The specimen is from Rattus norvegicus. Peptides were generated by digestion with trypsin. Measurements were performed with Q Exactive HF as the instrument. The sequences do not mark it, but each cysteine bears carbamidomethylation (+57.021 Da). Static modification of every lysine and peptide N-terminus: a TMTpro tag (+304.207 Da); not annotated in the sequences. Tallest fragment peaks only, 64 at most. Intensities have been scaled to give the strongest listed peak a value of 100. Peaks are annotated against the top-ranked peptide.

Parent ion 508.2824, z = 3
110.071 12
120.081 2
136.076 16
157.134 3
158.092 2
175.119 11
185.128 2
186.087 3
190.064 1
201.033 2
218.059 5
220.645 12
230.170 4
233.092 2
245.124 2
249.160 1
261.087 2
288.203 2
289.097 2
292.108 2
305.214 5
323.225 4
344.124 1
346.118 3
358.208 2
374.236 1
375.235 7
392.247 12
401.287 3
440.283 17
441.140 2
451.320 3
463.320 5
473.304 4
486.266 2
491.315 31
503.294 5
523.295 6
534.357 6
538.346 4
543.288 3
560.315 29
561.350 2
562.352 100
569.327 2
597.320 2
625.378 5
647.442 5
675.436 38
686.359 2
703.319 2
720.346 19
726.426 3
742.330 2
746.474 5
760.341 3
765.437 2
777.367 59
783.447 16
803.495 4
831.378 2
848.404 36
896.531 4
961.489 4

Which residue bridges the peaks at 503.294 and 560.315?
Measured gap 57.021 versus residue mass 57.021: a match to glycine (G).

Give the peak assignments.
175.119: y1 +R, 375.235: y3 +LS, 503.294: y4 +Q, 560.315: y5 +G, 720.346: y6 +C, 777.367: y7 +G, 848.404: y8 +A, 961.489: y9 +L, 392.247: b1 +S, 491.315: b2 +V, 562.352: b3 +A, 675.436: b4 +L, 746.474: b5 +A, 803.495: b6 +G, 158.092: y1-NH3, 245.124: y2-NH3, 358.208: y3-NH3, 486.266: y4-NH3, 543.288: y5-NH3, 703.319: y6-NH3, 760.341: y7-NH3, 831.378: y8-NH3, 473.304: b2-H2O, 463.320: a2, 534.357: a3, 647.442: a4, 157.134: internal-AL-CO, 185.128: internal-AL, 186.087: internal-GQ, 190.064: internal-GC-CO, 218.059: internal-GC, 289.097: internal-AGC, 346.118: internal-CGQ, 305.214: whole tag

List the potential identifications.
SVALAGCGQLSR, 99%

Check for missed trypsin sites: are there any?
No.